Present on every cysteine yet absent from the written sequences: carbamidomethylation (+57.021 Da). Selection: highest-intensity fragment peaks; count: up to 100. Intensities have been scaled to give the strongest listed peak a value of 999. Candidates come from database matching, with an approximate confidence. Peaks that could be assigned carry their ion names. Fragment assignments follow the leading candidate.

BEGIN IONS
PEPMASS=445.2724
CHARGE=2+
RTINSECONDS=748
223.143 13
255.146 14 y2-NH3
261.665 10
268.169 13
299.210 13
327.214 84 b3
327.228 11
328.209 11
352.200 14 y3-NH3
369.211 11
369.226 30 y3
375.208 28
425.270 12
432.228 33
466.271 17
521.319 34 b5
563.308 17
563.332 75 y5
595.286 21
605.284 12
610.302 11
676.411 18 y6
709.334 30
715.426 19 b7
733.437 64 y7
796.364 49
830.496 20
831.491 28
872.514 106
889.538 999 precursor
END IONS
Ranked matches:
1. RGLPPPPR, near certain
PTMs: none; Precursor error: +1.0 ppm; Explained intensity: 74%; Bond coverage: 5 of 7; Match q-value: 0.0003; Precursor neutral mass: 888.530 Da; Residues whose order the peaks leave open: none

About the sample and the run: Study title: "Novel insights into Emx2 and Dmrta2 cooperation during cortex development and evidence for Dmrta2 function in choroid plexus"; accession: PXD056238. The sample was taken from Mus musculus. Mouse embryonic cortex was used for RIME (endogenous immunoprecipitation and mass spectrometry) to identify interaction partners of the transcription factor Emx2. The design likely compares wild-type samples against control immunoprecipitation. The digest was prepared with trypsin. Mass spectrometer: timsTOF Pro.